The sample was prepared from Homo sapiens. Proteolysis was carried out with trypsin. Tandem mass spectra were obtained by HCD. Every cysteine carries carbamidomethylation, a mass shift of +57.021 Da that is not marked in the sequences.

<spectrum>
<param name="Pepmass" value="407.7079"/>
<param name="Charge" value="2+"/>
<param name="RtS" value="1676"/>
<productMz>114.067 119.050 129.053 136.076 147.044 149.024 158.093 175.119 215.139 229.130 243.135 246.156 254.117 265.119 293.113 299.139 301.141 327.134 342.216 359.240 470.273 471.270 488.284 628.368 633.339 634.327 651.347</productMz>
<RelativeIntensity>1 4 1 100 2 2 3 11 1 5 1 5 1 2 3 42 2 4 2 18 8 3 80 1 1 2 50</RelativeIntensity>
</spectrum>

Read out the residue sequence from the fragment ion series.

Converting the precursor at m/z 407.7079 (2+) to neutral mass gives 813.401 Da.

y ladder, starting at 19.018 for water plus a proton, read from the C-terminus:
y1 175.119: +156.101 = R
y2 246.156: +71.037 = A
y3 359.240: +113.084 = L/I
y4 488.284: +129.044 = E
y5 651.347: +163.063 = Y
What is left from the last y ion to MH+: 163.06 = Y

With a calculated mass of 813.402 Da, YYELAR is the matched peptide. The steps do not tell L from I, so the letters chosen there are not shown by the ladders.

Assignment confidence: 99%
Fragment annotation:
175.119 y1
246.156 y2
359.240 y3
488.284 y4
651.347 y5
327.134 b2
158.093 y1-NH3
229.130 y2-NH3
342.216 y3-NH3
470.273 y4-H2O
633.339 y5-H2O
634.327 y5-NH3
299.139 a2
215.139 int EL-CO
243.135 int EL
265.119 int YE-CO
293.113 int YE
136.076 imm Y